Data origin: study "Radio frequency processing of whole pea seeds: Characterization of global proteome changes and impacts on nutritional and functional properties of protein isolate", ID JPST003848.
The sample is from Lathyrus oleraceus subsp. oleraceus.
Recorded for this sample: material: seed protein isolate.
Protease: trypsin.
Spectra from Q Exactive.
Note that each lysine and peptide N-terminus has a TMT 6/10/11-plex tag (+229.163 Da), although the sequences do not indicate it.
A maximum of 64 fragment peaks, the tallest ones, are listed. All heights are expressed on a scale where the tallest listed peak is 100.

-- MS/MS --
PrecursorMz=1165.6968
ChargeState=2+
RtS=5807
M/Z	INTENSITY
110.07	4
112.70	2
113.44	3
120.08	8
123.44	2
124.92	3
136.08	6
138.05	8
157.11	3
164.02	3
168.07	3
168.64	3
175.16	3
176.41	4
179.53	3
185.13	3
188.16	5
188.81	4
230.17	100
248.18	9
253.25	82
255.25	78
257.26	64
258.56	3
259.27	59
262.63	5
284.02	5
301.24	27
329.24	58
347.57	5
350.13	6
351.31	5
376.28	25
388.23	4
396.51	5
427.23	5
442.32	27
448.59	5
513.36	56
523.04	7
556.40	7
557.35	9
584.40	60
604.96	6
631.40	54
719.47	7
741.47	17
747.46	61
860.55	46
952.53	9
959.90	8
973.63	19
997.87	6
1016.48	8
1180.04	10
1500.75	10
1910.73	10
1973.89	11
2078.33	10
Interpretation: VIAAYLLAVLGGNNTPSAK
Match confidence: confident
Mods: only the fixed ones | Chemical formula: C101[13C]8H182N24[15N]2O29 | Error: +0.7 ppm | Bonds covered: 9 of 18 | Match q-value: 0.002 | Source protein: Uncharacterized protein (KIW84_062186, A0A9D5A5H5) | Location: 3-21 | Species: Pisum sativum | Residues the ladder does not order: A8-T15, P16-A18
Assigned peaks:
Imm-Y: 136.08
int IA: 185.13
tag ion: 230.17
a1: 301.24
b1: 329.24
y1: 376.28
b2: 442.32
b3: 513.36
a4: 556.40
b4: 584.40
y4: 631.40
a5: 719.47
b5: 747.46
b6: 860.55
b7: 973.63